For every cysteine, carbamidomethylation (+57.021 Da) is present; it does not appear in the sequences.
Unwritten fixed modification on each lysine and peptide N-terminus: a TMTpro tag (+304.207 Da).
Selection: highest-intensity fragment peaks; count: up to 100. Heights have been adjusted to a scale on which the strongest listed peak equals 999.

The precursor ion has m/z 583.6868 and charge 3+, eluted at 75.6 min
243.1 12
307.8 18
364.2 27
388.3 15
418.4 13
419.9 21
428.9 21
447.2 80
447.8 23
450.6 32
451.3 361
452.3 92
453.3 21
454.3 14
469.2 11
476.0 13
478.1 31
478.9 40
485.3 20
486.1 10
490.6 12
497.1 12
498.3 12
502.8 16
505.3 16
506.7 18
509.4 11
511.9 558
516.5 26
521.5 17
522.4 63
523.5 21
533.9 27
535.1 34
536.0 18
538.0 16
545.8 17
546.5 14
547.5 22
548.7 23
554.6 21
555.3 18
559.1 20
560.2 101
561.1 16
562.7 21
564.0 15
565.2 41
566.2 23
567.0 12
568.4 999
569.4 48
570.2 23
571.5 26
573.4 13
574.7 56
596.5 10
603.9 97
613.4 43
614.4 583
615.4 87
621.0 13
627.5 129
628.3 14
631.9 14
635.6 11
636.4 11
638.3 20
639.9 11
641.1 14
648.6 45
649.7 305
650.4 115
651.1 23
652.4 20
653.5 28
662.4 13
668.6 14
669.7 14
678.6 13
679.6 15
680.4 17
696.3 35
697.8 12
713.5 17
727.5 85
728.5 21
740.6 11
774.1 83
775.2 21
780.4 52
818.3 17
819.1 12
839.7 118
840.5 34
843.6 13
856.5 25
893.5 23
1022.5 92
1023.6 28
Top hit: LYAQLEIYK (99%)
Mods: only the fixed ones | Formula: C71[13C]14H135N13[15N]4O21 | Monoisotopic mass: 1748.0370 Da | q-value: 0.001 | Protein match: Metabotropic glycine receptor (GPR158, Q5T848) | Precursor neutral mass: 1748.039 Da | Stretches of unproven order: L1-Q4
Identified fragments: y1 451.3 | y2 614.4 | y3 727.5 | y4 856.5 | y4 2+ 428.9 | b4 780.4 | b5 893.5 | b5 2+ 447.2 | b6 1022.5 | b6 2+ 511.9 | b7 2+ 568.4 | b8 2+ 649.7 | y1 M+1 452.3 | y2 M+1 615.4 | y3 M+1 728.5 | b6 M+1 1023.6

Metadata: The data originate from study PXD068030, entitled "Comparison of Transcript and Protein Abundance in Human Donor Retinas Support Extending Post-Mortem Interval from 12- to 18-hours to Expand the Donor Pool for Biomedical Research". Species sampled: Homo sapiens. The study tested whether extending the post-mortem interval from 12 to 18 hours changes transcript and protein abundance in human donor retinas. Paired eyes from 7 donors were used: the right eye retina was preserved at 12 hours and the left eye at 18 hours. Proteins were measured by TMTpro 16-plex quantitative proteomics, with all samples in one multiplex split into high-pH fractions. Sample conditions: material: retina (macular punch inferior to fovea); mixed in multiplex: post-mortem interval 12 h and 18 h, 7 donors; fraction: high pH fraction 32% acetonitrile. Enzymatic digestion was performed using trypsin. How were the spectra acquired? On Orbitrap Eclipse, using CID. Low-resolution MS/MS; allow 0.5 m/z on fragment masses.